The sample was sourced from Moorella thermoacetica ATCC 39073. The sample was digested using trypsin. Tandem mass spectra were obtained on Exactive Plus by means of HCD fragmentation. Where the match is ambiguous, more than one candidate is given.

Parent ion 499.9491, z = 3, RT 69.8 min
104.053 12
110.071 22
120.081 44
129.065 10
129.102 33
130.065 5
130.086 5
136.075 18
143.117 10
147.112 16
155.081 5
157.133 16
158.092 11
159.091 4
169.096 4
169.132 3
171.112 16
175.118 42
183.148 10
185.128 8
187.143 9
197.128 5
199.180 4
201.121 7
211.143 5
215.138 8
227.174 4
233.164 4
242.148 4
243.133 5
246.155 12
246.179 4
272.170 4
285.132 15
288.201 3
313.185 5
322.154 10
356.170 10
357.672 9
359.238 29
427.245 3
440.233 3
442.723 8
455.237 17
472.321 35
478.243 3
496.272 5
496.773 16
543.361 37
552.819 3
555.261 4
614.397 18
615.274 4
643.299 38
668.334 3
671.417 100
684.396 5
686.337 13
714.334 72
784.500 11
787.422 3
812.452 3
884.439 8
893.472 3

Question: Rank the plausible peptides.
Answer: HFAVMGALGAALLAR
Match probability: 99%

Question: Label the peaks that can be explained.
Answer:
175.12: y1
246.16: y2
359.24: y3
472.32: y4
543.36: y5
614.40: y6
671.42: y7
784.50: y8
285.13: b2
356.17: b3
455.24: b4
643.30: b6
322.15: b6^2
714.33: b7
357.67: b7^2
884.44: b9
442.72: b9^2
478.24: b10^2
158.09: y1-17
427.25: a4
686.34: a7
129.07: internal GA
143.12: internal AV-28
157.13: internal AL-28
171.11: internal AV
185.13: internal AL
199.18: internal LL-28
227.17: internal LL
242.15: internal GAL
313.19: internal ALGA
104.05: immonium M
110.07: immonium H
120.08: immonium F

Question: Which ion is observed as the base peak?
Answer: That peak, m/z 671.417, is y7: the last 7 residues (GAALLAR), charge 1+.

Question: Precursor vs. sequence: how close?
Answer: Taking 499.9501 as the calculated m/z, the error equals -2.1 ppm.